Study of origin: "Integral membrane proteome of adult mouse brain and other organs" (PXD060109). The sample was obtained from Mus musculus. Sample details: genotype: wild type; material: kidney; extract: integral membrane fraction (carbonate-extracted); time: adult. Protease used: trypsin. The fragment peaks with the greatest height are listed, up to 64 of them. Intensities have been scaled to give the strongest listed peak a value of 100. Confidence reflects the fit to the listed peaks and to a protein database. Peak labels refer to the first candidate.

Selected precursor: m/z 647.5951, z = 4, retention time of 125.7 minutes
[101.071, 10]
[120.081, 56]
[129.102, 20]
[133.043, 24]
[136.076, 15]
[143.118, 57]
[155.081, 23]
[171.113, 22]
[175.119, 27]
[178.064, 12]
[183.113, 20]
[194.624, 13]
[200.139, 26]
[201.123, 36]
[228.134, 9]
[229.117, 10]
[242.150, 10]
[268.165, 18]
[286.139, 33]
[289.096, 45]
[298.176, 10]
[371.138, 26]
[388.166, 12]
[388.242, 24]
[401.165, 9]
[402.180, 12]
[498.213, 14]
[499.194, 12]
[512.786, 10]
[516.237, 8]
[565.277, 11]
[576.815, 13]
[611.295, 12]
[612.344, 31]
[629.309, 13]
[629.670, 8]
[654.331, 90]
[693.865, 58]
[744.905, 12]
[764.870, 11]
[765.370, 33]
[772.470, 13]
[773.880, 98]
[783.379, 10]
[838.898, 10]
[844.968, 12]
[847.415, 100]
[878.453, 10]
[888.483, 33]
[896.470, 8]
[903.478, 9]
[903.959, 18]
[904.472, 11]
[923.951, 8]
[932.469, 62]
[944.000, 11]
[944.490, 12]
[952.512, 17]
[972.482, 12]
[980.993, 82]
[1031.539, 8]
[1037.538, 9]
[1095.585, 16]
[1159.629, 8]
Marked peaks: y1 175.119 | y7 903.478 | y8 1031.539 | y9 1159.629 | y12++ 744.905 | y14++ 844.968 | y15++ 888.483 | y16++ 952.512 | b2 171.113 | b3 286.139 | y3-NH3++ 200.139 | y16-NH3++ 944.000 | a2 143.118 | Q immonium 101.071
Match: GIDLGDIQSSIESIKQTQEEIKR
Confidence: 0.90
Also possible: none
Modifications: none | Chemical formula: C109H187N31O41 | Share of listed intensity explained: 19% | Bonds covered: 10 of 22 | Source protein: Oxysterol-binding protein-related protein 8 (Osbpl8, B9EJ86) | Position in protein: 824-846
Likely co-fragmented peptide: QVC[Carbamidomethyl]QLPGLFC[Carbamidomethyl]YAQHIASIDGRR, charge 4, m/z 648.08; its peaks: b2 228.134 | b3 388.166 | y3 388.242 | b5 629.309 | b7 783.379 | b8 896.470